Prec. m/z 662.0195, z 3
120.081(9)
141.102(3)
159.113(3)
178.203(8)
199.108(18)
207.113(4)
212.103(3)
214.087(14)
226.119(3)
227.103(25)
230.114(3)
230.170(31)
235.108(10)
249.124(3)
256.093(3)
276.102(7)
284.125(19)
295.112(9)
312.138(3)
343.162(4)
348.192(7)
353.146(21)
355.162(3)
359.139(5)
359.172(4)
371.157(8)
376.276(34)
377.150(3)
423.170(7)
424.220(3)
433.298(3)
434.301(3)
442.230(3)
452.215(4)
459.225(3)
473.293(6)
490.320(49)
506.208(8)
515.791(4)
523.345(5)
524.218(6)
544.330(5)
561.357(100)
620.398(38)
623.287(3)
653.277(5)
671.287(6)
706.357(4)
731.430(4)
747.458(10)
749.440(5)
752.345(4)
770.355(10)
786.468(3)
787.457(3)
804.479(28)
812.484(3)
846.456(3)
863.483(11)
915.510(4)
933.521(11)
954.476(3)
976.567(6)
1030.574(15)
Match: FM(ox)QTFVLAPEGSVANK(tmt)
Confidence: 99%
Precursor error: +1.4 ppm | Intensity explained: 74% | Backbone bonds with an ion: 12 of 15 | Protein: Ras GTPase-activating protein-binding protein 1 (G3bp1, P97855) | Organism: Mus musculus | Neutral mass: 1983.037 Da | Order not shown by the fragments: F1-M2, L7-A8, S12-V13
Labelled peaks: 376.276: y1; 490.320: y2; 561.357: y3; 747.458: y5; 804.479: y6; 933.521: y7; 1030.574: y8; 515.791: y8²⁺; 295.112: b2; 423.170: b3; 524.218: b4; 671.287: b5; 770.355: b6; 954.476: b8; 473.293: y2-NH3; 544.330: y3-NH3; 786.468: y6-H2O; 787.457: y6-NH3; 915.510: y7-H2O; 359.172: b3-CH4SO; 506.208: b4-H2O; 653.277: b5-H2O; 706.357: b6-CH4SO; 752.345: b6-H2O; 199.108: PE-CO internal; 212.103: QT-H2O internal; 227.103: PE internal; 230.114: QT internal; 249.124: TF internal; 276.102: M(ox)Q internal; 284.125: PEG internal; 348.192: TFV internal; 355.162: APEG internal; 359.139: M(ox)QT-H2O internal; 371.157: PEGS internal; 377.150: M(ox)QT internal; 120.081: imm. F; 230.170: cleaved tag

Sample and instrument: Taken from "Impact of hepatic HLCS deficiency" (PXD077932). Origin (species): Mus musculus. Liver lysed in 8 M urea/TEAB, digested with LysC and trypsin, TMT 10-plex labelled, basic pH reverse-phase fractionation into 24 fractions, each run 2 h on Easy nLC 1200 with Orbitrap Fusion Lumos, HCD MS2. Experimental condition: run type: fraction series; material: liver; genotype: Hlcs floxed; time: 24 h fasted; tmt mix: eGFP-injected control and iCre-injected Hlcs liver knockout; fraction: 1. Digestion protease: trypsin. The fragmentation method was HCD, and the measurements were made on Orbitrap Fusion Lumos.